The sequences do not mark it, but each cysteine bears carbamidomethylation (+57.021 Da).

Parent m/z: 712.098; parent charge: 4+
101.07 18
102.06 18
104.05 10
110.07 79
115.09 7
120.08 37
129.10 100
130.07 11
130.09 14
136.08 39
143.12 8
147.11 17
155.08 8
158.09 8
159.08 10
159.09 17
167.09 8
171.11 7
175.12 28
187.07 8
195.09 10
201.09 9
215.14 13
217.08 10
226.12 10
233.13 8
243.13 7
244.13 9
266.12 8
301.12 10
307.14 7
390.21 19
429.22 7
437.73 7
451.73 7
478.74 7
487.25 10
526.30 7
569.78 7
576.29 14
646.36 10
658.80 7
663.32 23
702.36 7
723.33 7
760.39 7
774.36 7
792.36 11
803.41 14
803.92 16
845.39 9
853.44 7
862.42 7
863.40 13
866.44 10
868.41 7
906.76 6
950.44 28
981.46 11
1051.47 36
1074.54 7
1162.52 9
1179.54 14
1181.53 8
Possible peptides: {"KN(+0.98)NRQPYAVSELAGHQTSAESWGTGR": "40%", "KNN(+0.98)RQPYAVSELAGHQTSAESWGTGR": "30%", "KNNRQ(+0.98)PYAVSELAGHQTSAESWGTGR": "25%"}
Same sequence; the site is what is uncertain.
Source protein: Large ribosomal subunit protein uL4 (RPL4, P36578); Location: 46-71; Protein's organism: Homo sapiens; Precursor neutral mass: 2844.363 Da
Matched peaks (best match):
101.07 18 Imm-Q
102.06 18 Imm-E
104.05 10 ?
110.07 79 Imm-H
115.09 7 ?
120.08 37 ?
129.10 100 ?
130.07 11 ?
130.09 14 ?
136.08 39 Imm-Y
143.12 8 int. AV-CO
147.11 17 ?
155.08 8 ?
158.09 8 y1-NH3+
159.08 10 int. SA
159.09 17 Imm-W
167.09 8 int. GH-CO
171.11 7 int. AV
175.12 28 y1+
187.07 8 ?
195.09 10 int. GH
201.09 9 int. AE
215.14 13 int. EL-CO
217.08 10 int. SE
226.12 10 b2-H2O+
233.13 8 ?
243.13 7 int. EL
244.13 9 b2+
266.12 8 int. HQ
301.12 10 ?
307.14 7 ?
390.21 19 y4+
429.22 7 ?
437.73 7 ?
451.73 7 b7++
478.74 7 b8-NH3++
487.25 10 b8++
526.30 7 ?
569.78 7 ?
576.29 14 y5+
646.36 10 ?
658.80 7 y12++
663.32 23 y6+
702.36 7 ?
723.33 7 ?
760.39 7 ?
774.36 7 y7-H2O+
792.36 11 y7+
803.41 14 ?
803.92 16 ?
845.39 9 y8-H2O+
853.44 7 ?
862.42 7 ?
863.40 13 y8+
866.44 10 ?
868.41 7 ?
906.76 6 ?
950.44 28 y9+
981.46 11 ?
1051.47 36 y10+
1074.54 7 ?
1162.52 9 y11-NH3+
1179.54 14 y11+
1181.53 8 ?

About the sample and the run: Material from Homo sapiens was analysed. Conditions of this sample: material: peripheral blood mononuclear cells; treatment: inflammatory stimulation; extract: nuclear proteins; method: Q Exactive LC-MS/MS. Digestion enzyme: trypsin. Ion dissociation was performed by HCD.